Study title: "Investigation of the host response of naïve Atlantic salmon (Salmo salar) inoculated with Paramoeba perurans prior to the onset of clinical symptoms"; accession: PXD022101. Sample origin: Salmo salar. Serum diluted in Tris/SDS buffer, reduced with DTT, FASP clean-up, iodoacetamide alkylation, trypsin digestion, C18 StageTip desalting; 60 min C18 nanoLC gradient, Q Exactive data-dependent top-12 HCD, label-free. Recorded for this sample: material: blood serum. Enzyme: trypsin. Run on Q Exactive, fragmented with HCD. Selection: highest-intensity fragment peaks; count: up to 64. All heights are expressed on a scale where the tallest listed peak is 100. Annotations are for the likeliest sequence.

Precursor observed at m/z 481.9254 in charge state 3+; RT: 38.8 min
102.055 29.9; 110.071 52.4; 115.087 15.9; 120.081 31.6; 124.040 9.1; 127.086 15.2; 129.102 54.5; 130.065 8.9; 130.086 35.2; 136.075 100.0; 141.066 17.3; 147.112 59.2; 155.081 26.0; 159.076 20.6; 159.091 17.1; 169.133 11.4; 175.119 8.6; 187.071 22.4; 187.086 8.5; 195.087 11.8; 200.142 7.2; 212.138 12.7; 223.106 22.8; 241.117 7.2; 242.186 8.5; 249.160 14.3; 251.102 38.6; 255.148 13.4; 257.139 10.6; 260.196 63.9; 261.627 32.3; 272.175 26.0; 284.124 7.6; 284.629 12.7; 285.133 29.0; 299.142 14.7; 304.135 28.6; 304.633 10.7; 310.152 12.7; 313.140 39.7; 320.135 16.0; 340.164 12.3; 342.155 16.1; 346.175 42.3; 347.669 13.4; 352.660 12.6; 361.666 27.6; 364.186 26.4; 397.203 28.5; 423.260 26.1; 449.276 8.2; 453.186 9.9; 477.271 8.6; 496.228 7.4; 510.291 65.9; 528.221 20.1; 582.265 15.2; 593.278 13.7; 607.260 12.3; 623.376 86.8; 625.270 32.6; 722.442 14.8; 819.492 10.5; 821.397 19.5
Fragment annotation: {"147.112": "y1 +K", "260.196": "y2 +L", "423.260": "y3 +Y", "510.291": "y4 +S", "623.376": "y5 +L", "722.442": "y6 +V", "819.492": "y7 +P", "187.071": "b2 +GE", "528.221": "b5 +FHG", "625.270": "b6 +P", "313.140": "b6^2", "361.666": "b7^2 +P", "821.397": "b8 +V", "129.102": "y1-H2O", "130.086": "y1-NH3", "242.186": "y2-H2O", "453.186": "b4-H2O", "607.260": "b6-H2O", "304.135": "b6-H2O^2", "352.660": "b7-H2O^2", "159.076": "a2", "127.086": "internal-GP-CO", "155.081": "internal-GP", "195.087": "internal-HG", "223.106": "internal-SY-CO", "251.102": "internal-SY", "257.139": "internal-FH-CO", "285.133": "internal-FH", "342.155": "internal-FHG", "346.175": "internal-LSY-H2O", "364.186": "internal-LSY", "477.271": "internal-LSYL", "102.055": "Imm-E", "110.071": "Imm-H", "120.081": "Imm-F", "136.075": "Imm-Y"}
Matches:
  GEFHGPPVLSYLK | 99%
Mass error: -1.0 ppm; Intensity explained: 75%; Cleavages seen: 9 of 12; Protein: Vitamin K-dependent protein Z (LOC106574654, A0A1S3MTM4); Taxon: Salmo salar; Precursor neutral mass: 1442.754 Da; Order not fixed by the main ion series: G1-E2, F3-G5